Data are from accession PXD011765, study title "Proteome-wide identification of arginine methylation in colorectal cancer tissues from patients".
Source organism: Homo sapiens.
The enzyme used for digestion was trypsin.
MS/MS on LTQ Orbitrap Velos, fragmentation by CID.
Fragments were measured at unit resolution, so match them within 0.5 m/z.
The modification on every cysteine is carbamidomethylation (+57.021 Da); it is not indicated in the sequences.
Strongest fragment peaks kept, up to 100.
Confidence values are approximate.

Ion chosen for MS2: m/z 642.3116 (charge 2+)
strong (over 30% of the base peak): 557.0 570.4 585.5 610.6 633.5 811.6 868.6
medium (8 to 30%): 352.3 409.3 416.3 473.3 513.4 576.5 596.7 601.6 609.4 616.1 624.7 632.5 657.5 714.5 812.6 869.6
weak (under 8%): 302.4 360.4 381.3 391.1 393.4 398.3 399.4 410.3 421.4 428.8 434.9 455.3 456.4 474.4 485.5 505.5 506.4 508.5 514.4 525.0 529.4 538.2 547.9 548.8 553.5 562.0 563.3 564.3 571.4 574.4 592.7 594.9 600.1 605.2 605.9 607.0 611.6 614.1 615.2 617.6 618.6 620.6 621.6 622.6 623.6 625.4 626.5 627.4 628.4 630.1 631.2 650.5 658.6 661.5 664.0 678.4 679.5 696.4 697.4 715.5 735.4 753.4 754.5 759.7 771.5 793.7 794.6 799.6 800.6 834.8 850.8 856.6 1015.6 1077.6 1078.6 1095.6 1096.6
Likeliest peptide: GGGPM[Oxidation]GPGSGPNLR[Methyl]
How sure: 99%
Competing matches: -
PTMs: oxidation on M5 and methylation on R14
Calculated monoisotopic mass: 1282.6088 Da
Precursor error: -0.1 ppm
Explained intensity: 54%
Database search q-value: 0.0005
Protein: Decreased expression in renal and prostate cancer protein (DERPC, P0CG12)
Position in protein: 173-186
Taxon: Homo sapiens
Fragment annotation: 416.3 (b5 or y3) | 455.3 (b6-H2O) | 473.3 (b6) | 474.4 (b6 isotope) | 513.4 (y4) | 514.4 (y4 isotope) | 557.0 (y11(2+)) | 570.4 (b7 or y5) | 576.5 (y12-H2O(2+)) | 585.5 (y12(2+)) | 609.4 (b8-H2O) | 627.4 (b8) | 628.4 (b8 isotope) | 633.5 (p-H2O(2+)) | 657.5 (y6) | 658.6 (y6 isotope) | 714.5 (y7) | 715.5 (y7 isotope) | 753.4 (b10-H2O) | 754.5 (b10-H2O isotope) | 771.5 (b10) | 811.6 (y8) | 812.6 (y8 isotope) | 868.6 (y9) | 869.6 (y9 isotope) | 1015.6 (y10) | 1077.6 (b13-H2O)